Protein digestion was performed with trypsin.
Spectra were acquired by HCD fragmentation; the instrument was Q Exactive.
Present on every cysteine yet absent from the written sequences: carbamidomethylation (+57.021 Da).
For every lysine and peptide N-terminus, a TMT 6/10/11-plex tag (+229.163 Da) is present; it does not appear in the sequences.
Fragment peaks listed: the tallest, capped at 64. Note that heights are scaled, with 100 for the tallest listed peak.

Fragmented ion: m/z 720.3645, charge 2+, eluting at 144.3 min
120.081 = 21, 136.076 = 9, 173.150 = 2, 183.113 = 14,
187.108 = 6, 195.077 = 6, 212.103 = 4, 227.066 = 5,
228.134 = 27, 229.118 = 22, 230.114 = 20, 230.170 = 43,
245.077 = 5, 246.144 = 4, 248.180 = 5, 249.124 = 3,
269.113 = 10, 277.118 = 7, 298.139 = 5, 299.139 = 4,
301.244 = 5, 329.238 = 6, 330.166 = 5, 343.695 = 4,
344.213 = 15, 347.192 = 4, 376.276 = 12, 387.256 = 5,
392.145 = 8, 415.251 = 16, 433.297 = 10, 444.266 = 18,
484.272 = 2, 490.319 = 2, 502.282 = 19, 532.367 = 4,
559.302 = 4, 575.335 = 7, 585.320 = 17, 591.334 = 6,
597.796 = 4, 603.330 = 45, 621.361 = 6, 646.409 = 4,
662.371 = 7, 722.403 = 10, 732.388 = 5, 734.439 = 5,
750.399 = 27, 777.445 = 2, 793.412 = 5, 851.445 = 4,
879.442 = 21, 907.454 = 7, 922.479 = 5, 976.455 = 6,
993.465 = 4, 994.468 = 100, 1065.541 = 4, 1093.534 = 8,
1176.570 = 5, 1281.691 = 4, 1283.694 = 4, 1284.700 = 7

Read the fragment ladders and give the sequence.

The precursor m/z of 720.3645 at charge 2+ translates to a neutral mass of 1438.714 Da.

b series read N-terminus first; origin at a proton (1.007):
b1 344.213: +343.206 = N with the terminal +229.16
b2 415.251: +71.038 = A
b3 502.282: +87.031 = S
b4 603.330: +101.048 = T
b5 750.399: +147.069 = F
b6 879.442: +129.043 = E
b7 994.468: +115.026 = D
b8 1093.534: +99.066 = V
How far from the last b ion to MH+ minus water? 328.18 = unidentified residues

Together the steps give NASTFEDV{328.18}, with each open stretch written as its mass.

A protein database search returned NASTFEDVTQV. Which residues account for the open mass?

TQV accounts for the 328.18 gap (calc. 328.175).
Calculated mass 1438.714 Da; observed 1438.714 Da.

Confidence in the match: secure, 99%
Peak assignments: 120.081 is imm F | 212.103 is internal-TQ-H2O | 227.066 is internal-ED-H2O | 228.134 is y2-H2O | 229.118 is y2-NH3 | 230.114 is internal-TQ | 230.170 is whole tag | 245.077 is internal-ED | 246.144 is y2 | 249.124 is internal-TF | 277.118 is internal-FE | 330.166 is y3-NH3 | 344.213 is b1 | 347.192 is y3 | 387.256 is a2 | 392.145 is internal-FED | 415.251 is b2 | 484.272 is b3-H2O | 502.282 is b3 | 575.335 is a4 | 585.320 is b4-H2O | 603.330 is b4 | 722.403 is a5 | 732.388 is b5-H2O | 750.399 is b5 | 851.445 is a6 | 879.442 is b6 | 976.455 is b7-H2O | 994.468 is b7 | 1065.541 is a8 | 1093.534 is b8 | 1176.570 is b9-H2O